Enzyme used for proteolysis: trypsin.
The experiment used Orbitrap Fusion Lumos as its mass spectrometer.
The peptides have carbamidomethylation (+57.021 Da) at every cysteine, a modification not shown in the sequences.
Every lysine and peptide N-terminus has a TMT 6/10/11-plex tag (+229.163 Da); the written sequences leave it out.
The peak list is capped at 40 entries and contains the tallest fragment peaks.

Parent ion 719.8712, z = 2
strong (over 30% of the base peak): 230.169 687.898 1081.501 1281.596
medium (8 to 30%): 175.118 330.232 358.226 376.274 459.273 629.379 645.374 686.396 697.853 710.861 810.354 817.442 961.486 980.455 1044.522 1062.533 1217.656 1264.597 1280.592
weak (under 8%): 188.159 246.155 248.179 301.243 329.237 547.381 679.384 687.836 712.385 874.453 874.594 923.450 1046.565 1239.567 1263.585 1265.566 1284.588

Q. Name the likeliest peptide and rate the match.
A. QTGLGMGSTMAR
Probability: 99%

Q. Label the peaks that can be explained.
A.
mz,ion
230.169,whole tag
1081.501,y11+
358.226,b1+
175.118,y1+
629.379,b4+
980.455,y10+
810.354,y8+
1062.533,b9+
710.861,p-H2O++
459.273,b2+
686.396,b5+
1264.597,b11+
817.442,b6+
330.232,a1+
961.486,b8+
1044.522,b9-H2O+
874.453,b7+
246.155,y2+
923.450,y9+

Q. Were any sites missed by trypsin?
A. None were missed.

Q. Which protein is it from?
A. Major facilitator superfamily (MFS) profile domain-containing protein (SLC22A6, A0ABI7Z012), residues 454 to 465.